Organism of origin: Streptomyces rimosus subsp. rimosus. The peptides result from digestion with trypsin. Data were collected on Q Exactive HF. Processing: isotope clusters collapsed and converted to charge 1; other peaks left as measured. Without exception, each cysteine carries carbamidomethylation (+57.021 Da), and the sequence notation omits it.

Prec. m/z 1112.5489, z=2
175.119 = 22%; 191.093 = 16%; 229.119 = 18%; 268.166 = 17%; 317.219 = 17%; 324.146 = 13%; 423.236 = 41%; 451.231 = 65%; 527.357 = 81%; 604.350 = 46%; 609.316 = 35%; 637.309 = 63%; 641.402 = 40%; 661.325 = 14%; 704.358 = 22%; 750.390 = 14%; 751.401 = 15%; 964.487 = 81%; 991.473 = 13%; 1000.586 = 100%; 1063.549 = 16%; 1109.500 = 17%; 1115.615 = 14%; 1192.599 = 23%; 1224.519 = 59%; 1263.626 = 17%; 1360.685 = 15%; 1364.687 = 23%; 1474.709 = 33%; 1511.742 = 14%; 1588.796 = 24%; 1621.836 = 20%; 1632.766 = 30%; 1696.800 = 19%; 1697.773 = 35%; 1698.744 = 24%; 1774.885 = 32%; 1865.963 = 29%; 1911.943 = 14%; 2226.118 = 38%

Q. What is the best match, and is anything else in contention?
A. IEAHWIDEDDPYVNPLGIK
Posterior probability: 0.99

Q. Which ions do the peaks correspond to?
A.
int ID 229.119
int PLG 268.166
y3 317.219
int HW 324.146
a4 423.236
b4 451.231
y5 527.357
a5 609.316
b5 637.309
y6 641.402
b6 750.390
y9 1000.586
b9 1109.500
y10 1115.615
b10 1224.519
y13 1474.709

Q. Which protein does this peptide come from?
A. Xanthine dehydrogenase molybdenum-binding subunit (xdhA2, A0ABY3Z7N3), residues 643 to 661.

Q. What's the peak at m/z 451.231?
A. That peak, m/z 451.231, is b4: the first 4 residues (IEAH), charge 1+.